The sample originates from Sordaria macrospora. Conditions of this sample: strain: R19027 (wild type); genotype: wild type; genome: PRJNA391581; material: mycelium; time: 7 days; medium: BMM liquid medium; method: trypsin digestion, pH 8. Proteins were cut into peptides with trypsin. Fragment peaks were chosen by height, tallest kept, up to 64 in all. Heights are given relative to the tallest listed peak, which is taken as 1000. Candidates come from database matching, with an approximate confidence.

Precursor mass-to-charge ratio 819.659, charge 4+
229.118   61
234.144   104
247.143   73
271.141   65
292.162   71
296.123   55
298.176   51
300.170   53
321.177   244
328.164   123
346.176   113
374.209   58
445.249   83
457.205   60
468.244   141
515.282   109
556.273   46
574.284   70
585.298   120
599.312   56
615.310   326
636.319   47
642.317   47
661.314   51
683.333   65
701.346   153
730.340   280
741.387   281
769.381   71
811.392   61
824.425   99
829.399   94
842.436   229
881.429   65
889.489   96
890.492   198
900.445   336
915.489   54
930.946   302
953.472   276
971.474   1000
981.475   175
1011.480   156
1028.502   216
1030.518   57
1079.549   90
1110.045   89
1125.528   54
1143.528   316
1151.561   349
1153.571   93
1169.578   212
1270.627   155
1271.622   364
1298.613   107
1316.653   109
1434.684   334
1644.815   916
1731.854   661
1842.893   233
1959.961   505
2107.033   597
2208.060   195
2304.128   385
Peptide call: AAQGEKGVTEPTFVESPLYKDQGIDFFSSK
Probability: 99%
Close rivals: nothing close
Formula: C148H223N35O49
Intensity explained: 80%
Cleavages seen: 24 of 29
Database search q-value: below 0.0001
Taxon: Sordaria macrospora
Peaks accounted for:
  229.118 int(VE)
  234.144 y2
  247.143 int(FV)
  271.141 b3
  292.162 int(YK)
  298.176 int(SPL)
  321.177 y3
  328.164 b4
  346.176 int(PTF)
  374.209 int(PLY)
  457.205 b5
  468.244 y4
  574.284 int(PTFVE)
  585.298 b6
  615.310 y5
  636.319 y11++
  642.317 b7
  661.314 int(PTFVES)
  730.340 y6
  741.387 b8
  824.425 b9-H2O
  842.436 b9
  900.445 y8
  930.946 y16++
  953.472 b10-H2O
  971.474 b10
  1011.480 y9-NH3
  1028.502 y9
  1125.528 y10-H2O
  1143.528 y10
  1151.561 b12-H2O
  1169.578 b12
  1271.622 y11
  1316.653 b13
  1434.684 y12
  1644.815 y14
  1731.854 y15
  1842.893 y16-H2O
  1959.961 y17
  2107.033 y18
  2208.060 y19